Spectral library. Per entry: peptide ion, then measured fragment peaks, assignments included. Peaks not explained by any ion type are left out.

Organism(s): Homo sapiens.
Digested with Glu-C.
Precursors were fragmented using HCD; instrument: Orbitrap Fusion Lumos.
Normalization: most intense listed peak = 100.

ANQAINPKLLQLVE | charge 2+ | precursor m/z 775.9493
```text
	[101.071,56] imm. Q
	[148.061,63] y1
	[186.088,40] b2
	[247.129,61] y2
	[314.146,67] b3
	[368.157,34] b4-NH3
	[385.184,100] b4
	[498.269,50] b5
	[580.383,43] int. PKLLQ
	[596.347,34] b11(2+)
	[612.310,30] b6
	[652.890,25] b12(2+)
	[693.467,69] int. PKLLQL
	[939.587,55] y8
	[950.544,25] b9
	[1053.634,29] y9
	[1063.626,38] b10
	[1191.684,49] b11
	[1304.774,23] b12
```
Reliability: 99%